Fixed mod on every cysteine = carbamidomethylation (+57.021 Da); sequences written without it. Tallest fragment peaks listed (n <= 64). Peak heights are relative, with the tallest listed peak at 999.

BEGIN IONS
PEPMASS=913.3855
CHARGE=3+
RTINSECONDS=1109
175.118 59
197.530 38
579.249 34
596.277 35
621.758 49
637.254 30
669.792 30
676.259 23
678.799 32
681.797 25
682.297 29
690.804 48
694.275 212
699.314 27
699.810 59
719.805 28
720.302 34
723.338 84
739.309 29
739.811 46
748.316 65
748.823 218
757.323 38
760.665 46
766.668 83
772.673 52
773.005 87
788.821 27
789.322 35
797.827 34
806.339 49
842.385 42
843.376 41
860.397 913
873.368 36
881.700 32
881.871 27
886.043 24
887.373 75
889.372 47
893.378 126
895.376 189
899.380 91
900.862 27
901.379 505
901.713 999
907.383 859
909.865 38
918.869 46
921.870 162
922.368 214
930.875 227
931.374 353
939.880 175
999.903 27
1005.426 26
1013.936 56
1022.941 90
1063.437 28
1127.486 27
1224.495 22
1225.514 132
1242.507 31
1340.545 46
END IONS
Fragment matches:
175.118: y1 +R
723.338: y7
860.397: y8 +H
1225.514: y11 +YSD
1340.545: y12 +D
748.823: y13 2+ +R
806.339: y14 2+ +D
1022.941: y18 2+
579.249: b5
694.275: b6 +D
1127.486: b10
1242.507: b11 +D
621.758: b11 2+
699.810: b12 2+ +R
757.323: b13 2+ +D
939.880: b16 2+ +YSD
842.385: y8-H2O
843.376: y8-NH3
797.827: y14-NH3 2+
1013.936: y18-H2O 2+
676.259: b6-H2O
1224.495: b11-H2O
690.804: b12-H2O 2+
748.316: b13-H2O 2+
873.368: b15-H2O 2+
930.875: b16-H2O 2+
931.374: b16-NH3 2+
999.903: b17-NH3 2+
907.383: parent-H2O 3+
Rank 1: GYSDRDGYGRDRDYSDHPSGGSYR (90%)
Calculated monoisotopic mass: 2737.1501 Da | Error: -5.6 ppm | Bonds covered: 9 of 23 | Protein: RNA-binding motif protein, X chromosome (RBMX, P38159) | Residues: 259-282 | Organism: Homo sapiens | Order not fixed by the main ion series: G1-R5, G7-R10, Y14-D16, P18-Y23

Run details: Species: Homo sapiens. The sample: strain: HEK293; material: cells; extract: total proteome; method: SILAC labelling; fraction: 10. Enzymatic digestion was performed using trypsin. Ions fragmented via HCD.